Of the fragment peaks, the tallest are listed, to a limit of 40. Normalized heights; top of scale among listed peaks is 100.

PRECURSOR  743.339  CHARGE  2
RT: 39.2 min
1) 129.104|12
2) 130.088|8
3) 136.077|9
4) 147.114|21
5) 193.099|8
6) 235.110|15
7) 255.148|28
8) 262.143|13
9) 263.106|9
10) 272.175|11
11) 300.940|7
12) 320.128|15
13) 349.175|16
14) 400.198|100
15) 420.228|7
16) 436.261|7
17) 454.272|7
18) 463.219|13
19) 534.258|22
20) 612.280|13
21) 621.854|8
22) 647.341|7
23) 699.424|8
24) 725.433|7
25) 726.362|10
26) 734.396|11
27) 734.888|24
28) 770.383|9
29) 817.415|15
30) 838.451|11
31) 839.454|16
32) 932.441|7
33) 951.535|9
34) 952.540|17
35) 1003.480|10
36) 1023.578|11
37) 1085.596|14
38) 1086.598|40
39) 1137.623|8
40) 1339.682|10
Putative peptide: DFGYADPTQASADK (almost certain, 99%)
Molecular formula: C64H92N16O25; Intensity explained: 23%; Organism: Leuconostoc gelidum; Observed mass: 1484.663 Da
Assignments:
- 147.114: y1
- 235.110: a2
- 817.415: y8
- 320.128: b3
- 262.143: y2
- 129.104: y1-H2O
- 1003.480: y10
- 263.106: b2
- 136.077: immonium Y
- 130.088: y1-NH3
- 932.441: y9

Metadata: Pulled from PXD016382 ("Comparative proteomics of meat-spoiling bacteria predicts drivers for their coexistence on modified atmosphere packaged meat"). Recorded for this sample: material: bacterial cells; medium: meat simulation medium; time: exponential growth phase. The peptides result from digestion with trypsin. Peptides were fragmented with HCD and the spectra were recorded on Q Exactive HF-X.